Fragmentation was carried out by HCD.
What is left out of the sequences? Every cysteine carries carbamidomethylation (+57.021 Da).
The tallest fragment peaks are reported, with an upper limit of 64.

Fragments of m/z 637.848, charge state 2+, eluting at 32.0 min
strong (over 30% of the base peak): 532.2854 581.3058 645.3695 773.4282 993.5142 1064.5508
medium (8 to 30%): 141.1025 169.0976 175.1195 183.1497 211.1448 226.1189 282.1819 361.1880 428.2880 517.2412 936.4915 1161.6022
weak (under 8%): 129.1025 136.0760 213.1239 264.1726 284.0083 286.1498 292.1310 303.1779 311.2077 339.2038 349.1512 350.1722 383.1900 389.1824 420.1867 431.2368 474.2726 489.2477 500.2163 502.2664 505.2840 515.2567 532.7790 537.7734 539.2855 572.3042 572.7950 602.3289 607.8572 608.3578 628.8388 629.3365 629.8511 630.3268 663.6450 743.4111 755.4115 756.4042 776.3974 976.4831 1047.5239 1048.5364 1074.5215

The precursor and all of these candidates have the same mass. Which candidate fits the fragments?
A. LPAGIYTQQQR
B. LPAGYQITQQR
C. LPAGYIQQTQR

B, LPAGYQITQQR.

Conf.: 0.99
Peak annotations:
- y10++, 581.3058
- y9+, 1064.5508
- y8+, 993.5142
- y4+, 532.2854
- y6+, 773.4282
- y5+, 645.3695
- b2+, 211.1448
- a2+, 183.1497
- y7+, 936.4915
- int(PA), 169.0976
- y10+, 1161.6022
- int(PAG), 226.1189
- int(PA-CO), 141.1025
- b3+, 282.1819
- y1+, 175.1195
- int(PAGYQ), 517.2412
- b6+, 630.3268
- a5+, 474.2726
- int(PAGY), 389.1824
- y3+, 431.2368
- y10-NH3++, 572.7950
- precursor-NH3++, 629.3365
- b4+, 339.2038
- y2+, 303.1779
- imm. Y, 136.0760
- b5+, 502.2664
- y6-NH3+, 756.4042
- b7+, 743.4111
- y8-NH3+, 976.4831
- a4+, 311.2077
- int(YQ), 292.1310
- y9-NH3+ 13C, 1048.5364
- y9++, 532.7790
- b3-H2O+, 264.1726
- int(GYQ), 349.1512
- precursor-H2O++, 628.8388
- y2-NH3+, 286.1498
- y10-H2O++, 572.3042
- y4-NH3+, 515.2567
- y9-NH3+, 1047.5239
- y6-H2O+, 755.4115
- int(AGYQ), 420.1867
- a6+, 602.3289